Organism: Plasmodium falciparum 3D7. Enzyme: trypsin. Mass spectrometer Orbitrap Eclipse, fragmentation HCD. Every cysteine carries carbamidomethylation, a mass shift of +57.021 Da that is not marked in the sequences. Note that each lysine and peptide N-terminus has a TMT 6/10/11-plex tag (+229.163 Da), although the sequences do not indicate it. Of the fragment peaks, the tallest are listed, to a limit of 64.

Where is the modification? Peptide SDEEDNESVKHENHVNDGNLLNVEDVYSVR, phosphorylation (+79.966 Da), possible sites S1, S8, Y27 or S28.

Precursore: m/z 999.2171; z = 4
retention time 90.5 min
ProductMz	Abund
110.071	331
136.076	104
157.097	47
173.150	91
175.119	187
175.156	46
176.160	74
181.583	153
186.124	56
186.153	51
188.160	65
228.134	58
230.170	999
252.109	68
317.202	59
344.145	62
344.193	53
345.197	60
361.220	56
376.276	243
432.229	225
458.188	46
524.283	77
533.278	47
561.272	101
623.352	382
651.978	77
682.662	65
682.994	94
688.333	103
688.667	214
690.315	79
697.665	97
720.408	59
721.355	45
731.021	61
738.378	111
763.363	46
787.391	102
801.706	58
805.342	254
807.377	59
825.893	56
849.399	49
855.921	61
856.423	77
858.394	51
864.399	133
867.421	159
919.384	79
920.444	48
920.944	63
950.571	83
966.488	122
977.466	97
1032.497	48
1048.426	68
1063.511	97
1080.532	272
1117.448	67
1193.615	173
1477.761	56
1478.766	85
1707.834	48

Looking at b(2) at 432.229, b(3) at 561.272 and b(5) at 805.342, the match is with S8, not with S1. Looking at y(5) at 623.352, y(9) at 1080.532 and y(10) at 1193.615, the match is with S8, not with Y27. Looking at y(5) at 623.352, y(9) at 1080.532 and y(10) at 1193.615, the match is with S8, not with S28. S8 is the modified position, so the peptide reads SDEEDNES(+79.97)VKHENHVNDGNLLNVEDVYSVR.

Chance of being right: 99%
Fragment matches:
| m/z | ion |
|---|---|
| 175.119 | y(1) +R |
| 361.220 | y(3) +SV |
| 524.283 | y(4) +Y |
| 623.352 | y(5) +V |
| 738.378 | y(6) +D |
| 867.421 | y(7) +E |
| 966.488 | y(8) +V |
| 1080.532 | y(9) +N |
| 1193.615 | y(10) +L |
| 1477.761 | y(13) +GNL |
| 317.202 | b(1) +S |
| 432.229 | b(2) +D |
| 561.272 | b(3) +E |
| 690.315 | b(4) +E |
| 805.342 | b(5) +D |
| 919.384 | b(6) +N |
| 1048.426 | b(7) +E |
| 344.193 | y(3)-NH3 |
| 721.355 | y(6)-NH3 |
| 1063.511 | y(9)-NH3 |
| 1117.448 | b(8)-H3PO4 |
| 787.391 | b(10)-H3PO4++ |
| 855.921 | b(11)-H3PO4++ |
| 920.444 | b(12)-H3PO4++ |
| 977.466 | b(13)-H3PO4++ |
| 533.278 | a(3) |
| 228.134 | int(NL) |
| 252.109 | int(NH) |
| 344.145 | int(VED) |
| 458.188 | int(NVED) |
| 110.071 | imm H |
| 136.076 | imm Y |
| 230.170 | tag ion |
| 856.423 | b(11)-H3PO4++ 13C |
| 920.944 | b(12)-H3PO4++ 13C |
| 1478.766 | y(13) 13C |